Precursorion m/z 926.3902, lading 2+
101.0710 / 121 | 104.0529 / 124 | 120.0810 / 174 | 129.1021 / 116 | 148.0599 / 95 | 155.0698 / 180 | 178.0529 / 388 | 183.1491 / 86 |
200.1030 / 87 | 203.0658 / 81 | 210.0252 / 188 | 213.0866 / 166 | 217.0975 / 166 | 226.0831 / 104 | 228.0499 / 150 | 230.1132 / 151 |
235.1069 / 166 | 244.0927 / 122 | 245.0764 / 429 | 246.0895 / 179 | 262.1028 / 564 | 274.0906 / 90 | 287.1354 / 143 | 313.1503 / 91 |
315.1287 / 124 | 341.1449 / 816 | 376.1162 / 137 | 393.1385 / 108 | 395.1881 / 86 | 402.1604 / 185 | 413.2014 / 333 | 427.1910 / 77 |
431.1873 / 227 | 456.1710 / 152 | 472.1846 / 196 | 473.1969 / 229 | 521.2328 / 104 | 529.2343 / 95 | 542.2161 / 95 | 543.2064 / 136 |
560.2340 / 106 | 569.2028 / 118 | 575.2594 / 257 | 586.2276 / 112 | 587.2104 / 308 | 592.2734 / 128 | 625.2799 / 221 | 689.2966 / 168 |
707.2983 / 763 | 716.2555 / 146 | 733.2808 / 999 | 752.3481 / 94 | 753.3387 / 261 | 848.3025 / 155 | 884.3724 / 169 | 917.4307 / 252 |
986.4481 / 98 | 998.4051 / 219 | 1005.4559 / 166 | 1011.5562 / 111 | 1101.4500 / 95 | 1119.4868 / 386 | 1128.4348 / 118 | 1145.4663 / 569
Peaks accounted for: y6 (733.28) | int. PDQ (341.14) | b7 (707.30) | y10 (1145.47) | y2 (262.10) | y2-17 (245.08) | b11 (1119.49) | int. DPLS (413.20) | b9 (917.43) | int. PLSDPD (625.28) | int. PDQM (472.18) | int. SQAD (402.16) | int. MN (246.09) | immonium F (120.08) | b7-18 (689.30) | b2-18 (217.10) | b2 (235.11) | int. DP (213.09) | y7 (848.30) | int. DPDQ (456.17) | y6-17 (716.26) | int. ASQ (287.14) | y3-17 (376.12) | b6 (592.27) | int. QAD (315.13) | immonium M (104.05) | y2-18 (244.09) | immonium Q (101.07) | y10-17 (1128.43) | int. PDQMN (586.23) | y3 (393.14) | b5 (521.23) | b10-18 (986.45) | y1 (148.06) | int. QA (200.10) | int. SD (203.07)
Suggested sequence: FSASQADPLSDPDQMNE
Assignment confidence: almost certain, 99%
Other candidates: none
Modifications: none; Formula: C76H114N20O32S; Precursor mass error: +1.6 ppm; Share of listed intensity explained: 67%; Cleavages seen: 10 of 16; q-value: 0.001; Precursor neutral mass: 1850.766 Da; Order taken from the database: F1-S2, A3-Q5, P8-L9, P12-Q14

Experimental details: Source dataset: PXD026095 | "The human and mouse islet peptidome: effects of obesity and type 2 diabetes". The study covers Homo sapiens and Mus musculus. Digestion protocol: none (no protease). The mass spectrometer was Q Exactive.